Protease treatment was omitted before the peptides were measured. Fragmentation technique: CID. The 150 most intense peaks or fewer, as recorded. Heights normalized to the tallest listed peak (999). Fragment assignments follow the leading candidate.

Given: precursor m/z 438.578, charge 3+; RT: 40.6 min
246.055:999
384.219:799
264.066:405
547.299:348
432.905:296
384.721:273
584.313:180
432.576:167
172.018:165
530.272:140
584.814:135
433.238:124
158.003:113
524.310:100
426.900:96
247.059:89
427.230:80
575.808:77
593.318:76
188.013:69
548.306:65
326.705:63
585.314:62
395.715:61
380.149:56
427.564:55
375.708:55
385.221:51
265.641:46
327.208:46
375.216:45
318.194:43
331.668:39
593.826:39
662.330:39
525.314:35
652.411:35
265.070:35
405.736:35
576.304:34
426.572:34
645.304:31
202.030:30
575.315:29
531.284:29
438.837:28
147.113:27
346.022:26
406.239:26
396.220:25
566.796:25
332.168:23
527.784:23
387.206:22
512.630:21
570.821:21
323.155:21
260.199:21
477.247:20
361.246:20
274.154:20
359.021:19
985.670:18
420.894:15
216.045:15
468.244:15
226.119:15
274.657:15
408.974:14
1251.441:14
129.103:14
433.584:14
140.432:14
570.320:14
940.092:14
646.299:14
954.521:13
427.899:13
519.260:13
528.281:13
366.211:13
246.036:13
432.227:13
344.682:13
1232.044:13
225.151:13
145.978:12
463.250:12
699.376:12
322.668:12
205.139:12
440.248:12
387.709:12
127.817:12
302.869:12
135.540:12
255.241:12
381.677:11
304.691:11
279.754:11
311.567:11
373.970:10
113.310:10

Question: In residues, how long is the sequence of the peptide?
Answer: A total of 10 residues.

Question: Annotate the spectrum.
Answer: 147.113 y1, 260.199 y2, 361.246 y3, 524.310 y4, 652.411 y5, 326.705 y5^2, 384.219 y6^2, 593.318 y9^2, 547.299 b4, 274.154 b4^2, 662.330 b5, 331.668 b5^2, 395.715 b6^2, 477.247 b7^2, 584.313 b9^2, 129.103 y1-18, 318.194 y5-17^2, 375.216 y6-18^2, 375.708 y6-17^2, 530.272 b4-17, 265.641 b4-17^2, 645.304 b5-17, 323.155 b5-17^2, 387.206 b6-17^2, 468.244 b7-18^2, 519.260 b8-17^2, 575.315 b9-18^2, 432.576 prec-18^3, 432.905 prec-17^3, 274.657 b4^2 iso1, 327.208 y5^2 iso1, 332.168 b5^2 iso1, 384.721 y6^2 iso1, 385.221 y6^2 iso2, 387.709 b6-17^2 iso1, 396.220 b6^2 iso1, 433.238 prec-17^3 iso1, 525.314 y4 iso1, 548.306 b4 iso1, 584.814 b9^2 iso1, 585.314 b9^2 iso2

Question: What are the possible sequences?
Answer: KRFDDKYTLK
How sure: 0.99

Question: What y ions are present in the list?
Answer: y1, y2, y3, y4, y5, y6 and y9.

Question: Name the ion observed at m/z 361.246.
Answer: The ion observed at m/z 361.246 is y3. It represents the last 3 residues (TLK), charge 1+.

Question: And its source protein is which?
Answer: Signal peptidase complex subunit 2 (SPCS2, Q15005), residues 164 to 173.

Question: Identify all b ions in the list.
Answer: b4, b5, b6, b7 and b9.